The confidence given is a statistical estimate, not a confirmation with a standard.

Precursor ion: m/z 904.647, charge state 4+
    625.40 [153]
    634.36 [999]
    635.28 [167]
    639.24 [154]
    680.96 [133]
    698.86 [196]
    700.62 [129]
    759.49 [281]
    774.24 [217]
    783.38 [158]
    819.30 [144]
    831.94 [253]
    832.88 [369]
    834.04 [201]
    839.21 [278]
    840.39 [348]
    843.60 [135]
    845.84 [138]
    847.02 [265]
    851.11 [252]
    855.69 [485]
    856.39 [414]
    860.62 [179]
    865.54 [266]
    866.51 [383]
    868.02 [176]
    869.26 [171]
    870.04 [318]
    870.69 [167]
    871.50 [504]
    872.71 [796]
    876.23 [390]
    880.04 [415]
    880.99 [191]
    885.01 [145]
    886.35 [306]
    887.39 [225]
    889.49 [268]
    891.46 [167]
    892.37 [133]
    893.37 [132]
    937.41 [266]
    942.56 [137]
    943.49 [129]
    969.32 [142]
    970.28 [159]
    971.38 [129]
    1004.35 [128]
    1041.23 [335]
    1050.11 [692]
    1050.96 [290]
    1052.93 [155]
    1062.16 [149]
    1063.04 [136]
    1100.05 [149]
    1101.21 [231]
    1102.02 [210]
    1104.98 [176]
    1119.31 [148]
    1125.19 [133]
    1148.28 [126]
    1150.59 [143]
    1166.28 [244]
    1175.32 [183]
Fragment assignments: 969.32 y11, 634.36 y15²⁺, 1050.11 y22²⁺, 1175.32 b20²⁺, 880.04 parent-H3PO4⁴⁺
ID: LIPLDEEC(cam)AMDETPYVETLEPGGSGGS(ph)PDGAGGSK, 30%; LIPLDEEC(cam)AMDETPYVETLEPGGSGGSPDGAGGS(ph)K, 10%
These differ only in where the modification sits.
Measured neutral mass: 3614.559 Da

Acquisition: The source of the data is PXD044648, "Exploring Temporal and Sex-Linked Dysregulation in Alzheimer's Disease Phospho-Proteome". Organism(s): Mus musculus. Hippocampus lysed in 2% SDS with protease/phosphatase inhibitors, FASP digestion with LysC/trypsin, C18 desalting, TiO2 phosphopeptide enrichment; 300 ng injected, randomized; NanoAcquity UPLC with Orbitrap Elite LC-MS/MS. Experimental condition: material: hippocampus; time: 9 months of age; extract: TiO2-enriched phosphopeptides. Digestion enzyme: trypsin. The mass spectrometer used was LTQ Orbitrap Elite, with CID as the fragmentation method. MS2 resolution: low (0.5 m/z tolerance).